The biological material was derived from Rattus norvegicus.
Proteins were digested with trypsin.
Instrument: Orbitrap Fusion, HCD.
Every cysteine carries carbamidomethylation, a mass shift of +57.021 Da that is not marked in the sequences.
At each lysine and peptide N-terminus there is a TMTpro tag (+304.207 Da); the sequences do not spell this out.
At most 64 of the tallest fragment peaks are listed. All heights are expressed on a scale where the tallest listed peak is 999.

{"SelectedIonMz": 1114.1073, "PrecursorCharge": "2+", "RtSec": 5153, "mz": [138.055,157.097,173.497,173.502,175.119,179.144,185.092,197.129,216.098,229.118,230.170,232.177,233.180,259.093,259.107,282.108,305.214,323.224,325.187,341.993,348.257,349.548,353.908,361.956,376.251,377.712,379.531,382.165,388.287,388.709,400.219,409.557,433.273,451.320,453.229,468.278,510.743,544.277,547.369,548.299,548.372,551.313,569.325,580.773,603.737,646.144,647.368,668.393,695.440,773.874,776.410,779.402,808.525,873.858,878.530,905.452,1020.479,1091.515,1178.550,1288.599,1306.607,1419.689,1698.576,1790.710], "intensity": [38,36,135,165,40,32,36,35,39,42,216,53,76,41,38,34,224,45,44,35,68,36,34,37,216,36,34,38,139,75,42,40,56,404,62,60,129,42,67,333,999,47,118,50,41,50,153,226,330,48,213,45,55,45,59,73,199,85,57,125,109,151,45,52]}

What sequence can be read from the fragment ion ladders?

For the precursor at m/z 1114.1073 in charge state 2+, the neutral mass is 2226.200 Da.

y series, C-terminal residue first, counted from water plus a proton (19.018):
y1 451.320: +432.302 = K(+304.21)
y2 548.372: +97.052 = P
y3 695.440: +147.068 = F
y4 808.525: +113.085 = L/I
Gap from the last y ion to MH+: 1418.68 = a stretch that the mass alone does not identify

Series: b; read from: N-terminus; start: a proton (1.007):
b1 376.251: +375.244 = A with the terminal +304.21
b2 433.273: +57.022 = G
b3 548.299: +115.026 = D
b4 647.368: +99.069 = V
b5 776.410: +129.042 = E
b6 905.452: +129.042 = E
b7 1020.479: +115.027 = D
b8 1091.515: +71.036 = A
b9 1178.550: +87.035 = S
b10 1306.607: +128.057 = Q
b11 1419.689: +113.082 = L/I

The spectrum matches AGDVEEDASQLIFPK, whose calculated mass is 2226.203 Da. The ladders do not distinguish L from I.

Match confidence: 99%
Marked peaks: 451.320 is y1, 548.372 is y2, 695.440 is y3, 808.525 is y4, 376.251 is b1, 433.273 is b2, 548.299 is b3, 647.368 is b4, 776.410 is b5, 905.452 is b6, 1020.479 is b7, 1091.515 is b8, 1178.550 is b9, 1306.607 is b10, 1419.689 is b11, 1288.599 is b10-H2O, 348.257 is a1, 216.098 is int(SQ), 229.118 is int(VE), 259.093 is int(EE), 400.219 is int(ASQL), 305.214 is whole tag